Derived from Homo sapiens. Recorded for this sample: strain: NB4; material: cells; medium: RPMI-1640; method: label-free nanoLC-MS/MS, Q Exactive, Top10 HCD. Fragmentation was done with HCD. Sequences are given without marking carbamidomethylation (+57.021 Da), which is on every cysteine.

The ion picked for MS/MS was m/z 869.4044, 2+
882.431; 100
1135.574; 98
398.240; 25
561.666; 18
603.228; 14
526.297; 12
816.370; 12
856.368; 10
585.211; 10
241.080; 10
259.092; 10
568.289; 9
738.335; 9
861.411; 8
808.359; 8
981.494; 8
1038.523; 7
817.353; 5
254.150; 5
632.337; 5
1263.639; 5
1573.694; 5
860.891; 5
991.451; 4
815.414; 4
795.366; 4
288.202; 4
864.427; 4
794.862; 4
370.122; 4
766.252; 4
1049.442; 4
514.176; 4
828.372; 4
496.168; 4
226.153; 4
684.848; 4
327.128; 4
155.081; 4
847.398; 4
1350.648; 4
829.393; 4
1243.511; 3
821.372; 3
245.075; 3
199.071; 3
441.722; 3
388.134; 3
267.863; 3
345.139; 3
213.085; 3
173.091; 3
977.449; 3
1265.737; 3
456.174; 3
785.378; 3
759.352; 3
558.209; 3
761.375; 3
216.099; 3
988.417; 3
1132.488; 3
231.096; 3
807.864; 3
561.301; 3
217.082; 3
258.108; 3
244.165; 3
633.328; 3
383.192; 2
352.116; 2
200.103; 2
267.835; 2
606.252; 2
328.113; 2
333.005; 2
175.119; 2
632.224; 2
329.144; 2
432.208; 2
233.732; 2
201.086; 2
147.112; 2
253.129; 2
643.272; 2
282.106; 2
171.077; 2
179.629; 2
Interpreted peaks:
y1	147.112
internal PG	155.081
internal ES-18	199.071
internal SGA	216.099
internal ES	217.082
y2-18	226.153
a2	231.096
b2-18	241.080
y2	244.165
internal PGV	254.150
b2	259.092
internal ESGA	345.139
b3-18	370.122
b3	388.134
y4	398.240
y10(2+)	441.722
b5-18	514.176
y6	526.297
y13(2+)	568.289
b6-18	585.211
b6	603.228
y9	785.378
a9	828.372
b9	856.368
precursor-17(2+)	860.891
y10-18	864.427
y10	882.431
y11	981.494
y12	1038.523
y13	1135.574
y15	1263.639
y16	1350.648
b18-18	1573.694
What it could be: {"EEESGAPGVPSGN[+0.9840]GAPGPK": "almost certain"}
Modifications: deamidation on N13
Theoretical neutral mass: 1736.7853 Da
Error: +5.1 ppm
Intensity explained: 65%
Bond coverage: 12 of 18
Organism: Homo sapiens
Residues the ladder does not order: G5-A6, S11-N13, G14-A15, P16-G17